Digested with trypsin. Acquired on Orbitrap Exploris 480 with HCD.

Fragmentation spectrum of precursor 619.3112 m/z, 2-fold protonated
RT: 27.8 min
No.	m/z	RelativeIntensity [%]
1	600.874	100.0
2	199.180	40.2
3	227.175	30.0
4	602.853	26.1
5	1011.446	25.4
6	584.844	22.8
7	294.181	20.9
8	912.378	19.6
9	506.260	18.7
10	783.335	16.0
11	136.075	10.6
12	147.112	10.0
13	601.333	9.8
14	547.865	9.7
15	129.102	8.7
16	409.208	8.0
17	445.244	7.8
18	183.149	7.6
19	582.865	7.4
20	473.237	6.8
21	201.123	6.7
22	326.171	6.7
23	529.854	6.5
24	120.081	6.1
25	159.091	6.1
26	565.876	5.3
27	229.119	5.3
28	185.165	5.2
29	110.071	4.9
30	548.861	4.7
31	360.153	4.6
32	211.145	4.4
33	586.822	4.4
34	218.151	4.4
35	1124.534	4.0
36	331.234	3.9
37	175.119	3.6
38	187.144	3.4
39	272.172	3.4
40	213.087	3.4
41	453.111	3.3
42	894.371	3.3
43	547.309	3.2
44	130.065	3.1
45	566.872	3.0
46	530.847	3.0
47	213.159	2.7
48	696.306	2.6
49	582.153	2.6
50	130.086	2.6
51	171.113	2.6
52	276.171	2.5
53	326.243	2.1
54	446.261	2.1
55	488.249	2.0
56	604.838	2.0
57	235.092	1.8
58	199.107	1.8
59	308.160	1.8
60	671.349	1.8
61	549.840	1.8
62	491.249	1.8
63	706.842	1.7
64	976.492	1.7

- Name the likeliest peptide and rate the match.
  ILVESC[+45.9877]TDIAK
Probability: 0.99
Close rivals: none

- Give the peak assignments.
  - 129.102: y1-H2O
- 130.086: y1-NH3
- 147.112: y1
- 199.180: a2
- 201.123: y2-NH3
- 218.151: y2
- 227.175: b2
- 326.243: b3
- 331.234: y3
- 446.261: y4
- 453.111: internal SC[+45.9877]TD
- 547.309: y5
- 696.306: y6
- 783.335: y7
- 894.371: y8-H2O
- 912.378: y8
- 1011.446: y9
- 1124.534: y10

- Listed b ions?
  b2 and b3.

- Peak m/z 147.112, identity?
  Assignment for m/z 147.112: y1, i.e. the last residue (K), charge 1+.

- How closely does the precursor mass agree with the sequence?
  With a calculated m/z of 619.3120, the error comes to -1.3 ppm.